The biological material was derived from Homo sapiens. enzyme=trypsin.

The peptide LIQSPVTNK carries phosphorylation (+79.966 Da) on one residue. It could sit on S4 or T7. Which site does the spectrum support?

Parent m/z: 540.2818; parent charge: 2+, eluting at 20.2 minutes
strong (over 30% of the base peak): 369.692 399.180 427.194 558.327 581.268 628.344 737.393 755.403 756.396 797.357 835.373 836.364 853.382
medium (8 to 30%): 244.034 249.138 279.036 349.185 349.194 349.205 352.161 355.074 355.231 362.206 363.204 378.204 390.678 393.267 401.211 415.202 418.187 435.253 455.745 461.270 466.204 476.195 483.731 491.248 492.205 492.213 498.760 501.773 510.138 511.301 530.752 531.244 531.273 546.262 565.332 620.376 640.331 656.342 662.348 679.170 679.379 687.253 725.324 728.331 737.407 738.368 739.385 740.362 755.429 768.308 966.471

The site of modification is S4; the peptide is LIQS[Phospho]PVTNK. The site that agrees with y(3) at 362.206, y(4) at 461.270 and y(5) at 558.327 is S4 and not T7.

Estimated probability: 99%
Labelled peaks: 355.231 [b(3)], 362.206 [y(3)], 378.204 [y(7)-H3PO4++], 418.187 [y(7)-H2O++], 427.194 [y(7)++], 461.270 [y(4)], 483.731 [y(8)++], 531.273 [precursor-H2O++], 558.327 [y(5)], 620.376 [b(6)-H3PO4], 725.324 [y(6)], 755.403 [y(7)-H3PO4], 835.373 [y(7)-H2O], 836.364 [y(7)-NH3], 853.382 [y(7)], 966.471 [y(8)]